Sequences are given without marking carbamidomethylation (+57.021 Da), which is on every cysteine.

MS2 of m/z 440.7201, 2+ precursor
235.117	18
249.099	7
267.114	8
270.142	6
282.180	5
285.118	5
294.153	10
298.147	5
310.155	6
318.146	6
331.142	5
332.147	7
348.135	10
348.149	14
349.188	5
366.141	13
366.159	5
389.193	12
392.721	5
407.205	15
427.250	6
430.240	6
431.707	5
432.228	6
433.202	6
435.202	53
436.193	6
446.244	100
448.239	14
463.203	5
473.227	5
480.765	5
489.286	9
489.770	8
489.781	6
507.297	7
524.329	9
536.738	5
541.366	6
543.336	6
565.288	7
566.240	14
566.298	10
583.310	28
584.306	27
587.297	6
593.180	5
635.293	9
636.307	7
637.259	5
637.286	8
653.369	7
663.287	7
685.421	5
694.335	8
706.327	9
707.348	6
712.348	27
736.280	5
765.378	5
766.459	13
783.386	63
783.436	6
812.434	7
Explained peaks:
  349.19 y3 +MAK
  446.24 y4 +P
  583.31 y5 +H
  712.35 y6 +E
  783.39 y7 +A
  435.20 b4
  663.29 b6 +PM
  332.15 b6^2
  694.34 y6-H2O
  765.38 y7-H2O
  270.14 a3
  407.21 a4
  235.12 internal HP
  366.16 internal HPM
Peptide candidates:
* PAEHPMAK [secure, 99%]
Mods: none
Formula: C38H61N11O11S

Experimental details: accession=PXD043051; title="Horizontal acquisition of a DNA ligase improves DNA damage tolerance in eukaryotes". The sample was sourced from Adineta vaga. Proteolysis was carried out with trypsin. The spectra were recorded on timsTOF Pro.